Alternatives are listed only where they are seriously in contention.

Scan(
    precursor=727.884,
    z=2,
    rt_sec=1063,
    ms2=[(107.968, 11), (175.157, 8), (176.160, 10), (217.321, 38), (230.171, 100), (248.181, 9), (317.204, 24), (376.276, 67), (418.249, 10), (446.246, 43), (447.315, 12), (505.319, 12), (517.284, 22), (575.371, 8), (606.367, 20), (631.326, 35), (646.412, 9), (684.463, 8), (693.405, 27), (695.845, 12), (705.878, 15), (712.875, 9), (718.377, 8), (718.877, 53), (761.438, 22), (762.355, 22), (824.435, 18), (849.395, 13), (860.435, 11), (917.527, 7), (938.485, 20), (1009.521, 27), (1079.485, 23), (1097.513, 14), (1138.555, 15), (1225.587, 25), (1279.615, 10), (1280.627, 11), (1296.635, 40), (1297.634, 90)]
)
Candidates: {"[TMT6plex]-SEANMSTEK[TMT6plex]": "99%"}
Modified residues: a TMT 6/10/11-plex tag on the N-terminus and a TMT 6/10/11-plex tag on K9; Formula: C54[13C]8H105N13[15N]2O22S; Bonds covered: 8 of 8; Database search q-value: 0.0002
Peak identities: 230.171 (cleaved tag); 317.204 (b1); 376.276 (y1); 418.249 (a2); 446.246 (b2); 505.319 (y2); 517.284 (b3); 606.367 (y3); 631.326 (b4); 693.405 (y4); 718.877 (p-H2O++); 762.355 (b5); 824.435 (y5); 849.395 (b6); 938.485 (y6); 1009.521 (y7); 1079.485 (b8); 1138.555 (y8)

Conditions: The sample comes from Rattus norvegicus. Peptides were produced with trypsin as the protease. Fragmentation: HCD; instrument: Q Exactive HF.